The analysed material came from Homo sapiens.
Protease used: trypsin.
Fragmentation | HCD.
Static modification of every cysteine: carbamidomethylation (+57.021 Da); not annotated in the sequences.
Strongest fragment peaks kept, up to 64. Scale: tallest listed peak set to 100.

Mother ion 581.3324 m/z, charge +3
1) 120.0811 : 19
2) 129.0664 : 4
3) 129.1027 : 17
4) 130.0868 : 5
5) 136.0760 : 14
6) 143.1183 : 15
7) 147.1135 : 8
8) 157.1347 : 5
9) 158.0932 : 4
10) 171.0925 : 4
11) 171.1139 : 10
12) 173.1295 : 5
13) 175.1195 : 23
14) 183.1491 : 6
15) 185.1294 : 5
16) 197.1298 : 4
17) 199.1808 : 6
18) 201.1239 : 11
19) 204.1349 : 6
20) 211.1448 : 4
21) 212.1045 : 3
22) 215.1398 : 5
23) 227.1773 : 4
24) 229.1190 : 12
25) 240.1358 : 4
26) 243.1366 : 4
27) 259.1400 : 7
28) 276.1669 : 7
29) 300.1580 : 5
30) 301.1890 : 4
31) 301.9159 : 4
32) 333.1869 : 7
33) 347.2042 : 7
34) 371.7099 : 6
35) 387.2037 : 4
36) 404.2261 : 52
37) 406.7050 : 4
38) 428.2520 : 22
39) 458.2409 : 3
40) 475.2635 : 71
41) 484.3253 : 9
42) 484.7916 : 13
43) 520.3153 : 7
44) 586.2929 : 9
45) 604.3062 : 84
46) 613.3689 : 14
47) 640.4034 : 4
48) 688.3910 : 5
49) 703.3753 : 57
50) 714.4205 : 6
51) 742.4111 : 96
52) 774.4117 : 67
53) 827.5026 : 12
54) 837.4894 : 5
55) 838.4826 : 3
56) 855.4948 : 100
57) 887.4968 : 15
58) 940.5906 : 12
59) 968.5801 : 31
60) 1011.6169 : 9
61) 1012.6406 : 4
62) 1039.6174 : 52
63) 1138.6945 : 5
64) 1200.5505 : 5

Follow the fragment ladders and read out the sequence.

Charge 3+ and m/z 581.3324 put the neutral mass of the precursor at 1740.975 Da.

y ions read from the C-terminal end; the starting point is water plus a proton (19.018):
y1 175.1195: +156.1017 = R
y2 276.1669: +101.0474 = T
y3 347.2042: +71.0373 = A
y4 404.2261: +57.0219 = G
y5 475.2635: +71.0374 = A
y6 604.3062: +129.0427 = E
y7 703.3753: +99.0691 = V
y8 774.4117: +71.0364 = A
y9 887.4968: +113.0851 = L/I
Delta (MH+ - last y): 854.49 = a gap, not read here

b series, read from the N-terminus, beginning at a proton (1.007):
b? 484.3253: +483.3180 = a gap, not read here
b? 613.3689: +129.0436 = E
b? 742.4111: +129.0422 = E
b? 855.4948: +113.0837 = L/I
b? 968.5801: +113.0853 = L/I
b? 1039.6174: +71.0373 = A
b? 1138.6945: +99.0771 = V

These singly charged ions give only part of the sequence: (483.3180 Da)EELLAVEAGATR. Read L as L or I.

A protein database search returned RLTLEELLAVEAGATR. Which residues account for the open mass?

- RLTL: calculated 483.317, observed 483.3180
The whole peptide comes to 1740.973 Da, against 1740.975 measured.

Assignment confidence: 99%
Fragment annotation: 175.1195 y1, 276.1669 y2, 347.2042 y3, 404.2261 y4, 475.2635 y5, 604.3062 y6, 703.3753 y7, 774.4117 y8, 887.4968 y9, 484.3253 b4, 613.3689 b5, 742.4111 b6, 371.7099 b6^2+, 855.4948 b7, 428.2520 b7^2+, 968.5801 b8, 484.7916 b8^2+, 1039.6174 b9, 520.3153 b9^2+, 1138.6945 b10, 158.0932 y1-NH3, 259.1400 y2-NH3, 387.2037 y4-NH3, 458.2409 y5-NH3, 586.2929 y6-H2O, 837.4894 b7-H2O, 714.4205 a6, 827.5026 a7, 940.5906 a8, 1011.6169 a9, 129.0664 internal AG, 143.1183 internal AV-CO, 157.1347 internal LA-CO, 171.1139 internal AV, 185.1294 internal LA, 197.1298 internal LT-H2O, 199.1808 internal LL-CO, 201.1239 internal VE-CO, 215.1398 internal LT, 227.1773 internal LL, 229.1190 internal VE, 243.1366 internal LE, 300.1580 internal AVE